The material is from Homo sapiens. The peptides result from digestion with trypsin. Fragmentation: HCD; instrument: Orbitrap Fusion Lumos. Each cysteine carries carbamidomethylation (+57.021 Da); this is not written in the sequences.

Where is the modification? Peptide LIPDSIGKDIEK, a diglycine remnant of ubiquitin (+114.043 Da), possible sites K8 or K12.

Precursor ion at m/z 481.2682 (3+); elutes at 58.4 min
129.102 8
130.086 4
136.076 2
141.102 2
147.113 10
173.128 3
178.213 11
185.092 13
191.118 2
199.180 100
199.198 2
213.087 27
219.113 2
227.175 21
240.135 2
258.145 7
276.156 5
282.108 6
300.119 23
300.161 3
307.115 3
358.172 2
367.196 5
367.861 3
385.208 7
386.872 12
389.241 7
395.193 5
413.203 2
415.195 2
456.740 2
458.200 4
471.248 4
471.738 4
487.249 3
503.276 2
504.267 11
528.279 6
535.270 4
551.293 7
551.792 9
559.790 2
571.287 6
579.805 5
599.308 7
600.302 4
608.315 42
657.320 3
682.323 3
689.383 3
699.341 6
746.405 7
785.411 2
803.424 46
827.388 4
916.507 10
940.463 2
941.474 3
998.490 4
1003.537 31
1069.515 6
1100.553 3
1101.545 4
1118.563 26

Judged by y1 at 147.113, y3 at 389.241 and y4 at 504.267, the fit is to K8 and not to K12. Position of the modification: K8. Written out: LIPDSIGK[GG]DIEK.

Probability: 99%
Explained peaks:
199.180	a2
803.424	y6
608.315	y10++
1003.537	y8
213.087	int(PD)
1118.563	y9
300.119	int(PDS)
227.175	b2
185.092	int(PD-CO)
504.267	y4
147.113	y1
916.507	y7
129.102	y1-H2O
746.405	y5
389.241	y3
258.145	y2-H2O
599.308	y10-H2O++
282.108	int(PDS-H2O)
528.279	int(IGK[GG]D)
276.156	y2
130.086	y1-NH3
600.302	int(K[GG]DIE)
1101.545	y9-NH3
1100.553	y9-H2O
413.203	int(IPDS)
358.172	int(K[GG]D)
559.790	y9++
785.411	y6-H2O
415.195	int(GK[GG]D)